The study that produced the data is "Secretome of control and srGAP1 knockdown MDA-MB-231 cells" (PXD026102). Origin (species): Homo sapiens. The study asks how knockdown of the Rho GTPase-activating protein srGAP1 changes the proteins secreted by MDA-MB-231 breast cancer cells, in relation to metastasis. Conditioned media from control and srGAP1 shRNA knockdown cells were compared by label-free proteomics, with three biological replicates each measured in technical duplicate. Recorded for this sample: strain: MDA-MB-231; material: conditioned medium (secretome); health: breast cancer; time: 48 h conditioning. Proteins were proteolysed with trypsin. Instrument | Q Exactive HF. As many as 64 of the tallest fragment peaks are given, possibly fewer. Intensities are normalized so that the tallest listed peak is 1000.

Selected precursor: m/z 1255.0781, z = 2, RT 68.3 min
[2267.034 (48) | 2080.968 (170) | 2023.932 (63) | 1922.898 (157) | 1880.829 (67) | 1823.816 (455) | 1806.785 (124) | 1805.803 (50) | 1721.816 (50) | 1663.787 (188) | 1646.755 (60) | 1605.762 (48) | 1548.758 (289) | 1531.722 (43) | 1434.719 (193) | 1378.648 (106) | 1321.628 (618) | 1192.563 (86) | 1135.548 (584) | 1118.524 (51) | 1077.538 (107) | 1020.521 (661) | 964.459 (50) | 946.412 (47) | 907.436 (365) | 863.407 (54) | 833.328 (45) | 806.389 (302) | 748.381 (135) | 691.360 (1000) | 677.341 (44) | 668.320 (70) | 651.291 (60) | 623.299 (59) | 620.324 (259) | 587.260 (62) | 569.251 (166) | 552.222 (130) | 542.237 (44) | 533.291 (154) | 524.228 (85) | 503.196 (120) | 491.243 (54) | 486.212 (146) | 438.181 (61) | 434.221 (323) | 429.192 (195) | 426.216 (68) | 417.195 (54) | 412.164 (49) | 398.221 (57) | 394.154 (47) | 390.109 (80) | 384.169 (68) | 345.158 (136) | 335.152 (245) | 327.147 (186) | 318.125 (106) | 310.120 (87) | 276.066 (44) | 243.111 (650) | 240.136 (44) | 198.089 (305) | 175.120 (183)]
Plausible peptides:
#1 [+57.0215]-GQWGTVC[+57.0215]DNLWDLTDASVVC[+57.0215]R | 0.70
Explained peaks: 691.36: y6+, 1020.52: y9+, 243.11: b2+, 1321.63: y11+, 1135.55: y10+, 1823.82: y15+, 907.44: y8+, 434.22: y3+, 806.39: y7+, 1548.76: y13+, 620.32: y5+, 335.15: y2+, 429.19: b3+, 1434.72: y12+, 1663.79: y14+, 327.15: int(WGT-H2O), 175.12: y1+, 2080.97: y18+, 569.25: b5-H2O+, 1922.90: y16+, 533.29: y4+, 486.21: b4+, 345.16: int(WGT), 1806.79: y15-NH3+, 503.20: int(C[+57.0215]DNL), 318.13: y2-NH3+, 390.11: int(C[+57.0215]DN), 668.32: b6-H2O+, 2023.93: y17+, 587.26: b5+, 1646.76: y14-NH3+, 417.20: y3-NH3+, 1118.52: y10-NH3+, 1805.80: y15-H2O+, 412.16: b3-NH3+, 2267.03: y19+, 276.07: int(C[+57.0215]D), 1531.72: y13-NH3+